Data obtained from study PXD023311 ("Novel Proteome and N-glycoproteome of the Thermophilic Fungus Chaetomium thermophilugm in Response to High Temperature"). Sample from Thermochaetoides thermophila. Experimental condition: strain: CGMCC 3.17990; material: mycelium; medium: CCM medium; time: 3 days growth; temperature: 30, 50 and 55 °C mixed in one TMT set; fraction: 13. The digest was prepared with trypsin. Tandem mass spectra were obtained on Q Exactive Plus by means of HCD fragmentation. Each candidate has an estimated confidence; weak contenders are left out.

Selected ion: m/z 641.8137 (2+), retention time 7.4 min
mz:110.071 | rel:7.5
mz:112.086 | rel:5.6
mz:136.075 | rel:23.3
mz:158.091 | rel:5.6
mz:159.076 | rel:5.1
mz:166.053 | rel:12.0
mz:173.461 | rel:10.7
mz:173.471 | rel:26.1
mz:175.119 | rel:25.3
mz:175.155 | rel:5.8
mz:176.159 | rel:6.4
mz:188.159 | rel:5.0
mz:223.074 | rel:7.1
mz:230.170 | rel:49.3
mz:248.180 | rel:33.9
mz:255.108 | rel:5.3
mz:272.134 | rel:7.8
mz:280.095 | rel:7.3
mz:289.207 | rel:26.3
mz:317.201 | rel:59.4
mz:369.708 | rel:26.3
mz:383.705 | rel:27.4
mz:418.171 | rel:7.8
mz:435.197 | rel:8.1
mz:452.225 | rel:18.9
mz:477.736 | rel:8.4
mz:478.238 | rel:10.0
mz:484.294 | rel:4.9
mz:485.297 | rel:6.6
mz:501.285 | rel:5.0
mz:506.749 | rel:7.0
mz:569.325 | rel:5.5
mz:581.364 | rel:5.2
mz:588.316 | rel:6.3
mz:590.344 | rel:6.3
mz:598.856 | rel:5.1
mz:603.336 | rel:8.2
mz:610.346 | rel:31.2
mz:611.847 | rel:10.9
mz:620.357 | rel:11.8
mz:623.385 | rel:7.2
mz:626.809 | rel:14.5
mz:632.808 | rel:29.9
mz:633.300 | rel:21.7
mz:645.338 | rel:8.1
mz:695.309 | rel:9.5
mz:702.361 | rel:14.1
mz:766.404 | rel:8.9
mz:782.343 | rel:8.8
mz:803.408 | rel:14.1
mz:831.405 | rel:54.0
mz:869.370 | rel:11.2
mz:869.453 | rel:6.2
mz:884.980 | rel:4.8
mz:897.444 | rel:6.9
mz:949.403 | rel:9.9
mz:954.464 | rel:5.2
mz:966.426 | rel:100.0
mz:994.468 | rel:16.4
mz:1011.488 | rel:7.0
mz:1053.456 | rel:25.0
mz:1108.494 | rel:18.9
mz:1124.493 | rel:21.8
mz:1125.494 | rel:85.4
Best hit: [+229.1629]-SPSSGGEYNR
Certainty: 99%
Formula: C50[13C]4H84N15[15N]O20
Share of listed intensity explained: 52%
Protein match: Alpha-L-arabinofuranosidase (CTHT_0034750, G0S6F6)
Position in protein: 308-317
Species: Chaetomium thermophilum
Observed mass: 1281.613 Da
Order not fixed by the main ion series: none
Fragment ions: y1 175.119 | y3 452.225 | y6 695.309 | y7 782.343 | y8 869.370 | y8^2+ 435.197 | y9 966.426 | b1 317.201 | b3 501.285 | b4 588.316 | b5 645.338 | b6 702.361 | b7 831.405 | b8 994.468 | b9 1108.494 | y1-17 158.091 | y2-17 272.134 | y9-17 949.403 | a1 289.207 | a7 803.408 | precursor-18^2+ 632.808 | precursor-17^2+ 633.300 | immonium R-17 112.086 | immonium Y 136.075 | cleaved tag 230.170